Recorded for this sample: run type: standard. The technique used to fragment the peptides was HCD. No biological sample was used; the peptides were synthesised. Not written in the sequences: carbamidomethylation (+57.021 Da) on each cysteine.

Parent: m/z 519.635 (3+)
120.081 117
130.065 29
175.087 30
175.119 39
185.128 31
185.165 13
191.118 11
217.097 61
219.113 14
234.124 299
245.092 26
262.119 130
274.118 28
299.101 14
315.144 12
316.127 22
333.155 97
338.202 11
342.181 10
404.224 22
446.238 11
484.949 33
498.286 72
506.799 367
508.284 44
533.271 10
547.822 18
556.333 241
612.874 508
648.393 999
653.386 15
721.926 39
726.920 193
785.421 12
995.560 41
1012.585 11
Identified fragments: 120.081 is imm. F, 175.119 is y1, 185.128 is int. AL, 191.118 is int. FA-CO, 219.113 is int. FA, 234.124 is a2, 245.092 is b2-NH3, 262.119 is b2, 315.144 is b3-H2O, 316.127 is b3-NH3, 333.155 is b3, 404.224 is y4, 446.238 is b4, 498.286 is y9-NH3²⁺, 506.799 is y9²⁺, 533.271 is y5, 547.822 is y10-NH3²⁺, 556.333 is y10²⁺, 612.874 is y11²⁺, 648.393 is y12²⁺, 721.926 is y13²⁺, 785.421 is y7-NH3, 995.560 is y9-NH3, 1012.585 is y9
Possible sequences:
1. NFALVPLLREASAR: secure, 99%
PTMs: none
Formula: C70H117N21O19
Calculated monoisotopic mass: 1555.8835 Da
Stretches of unproven order: P6-R9, A11-A13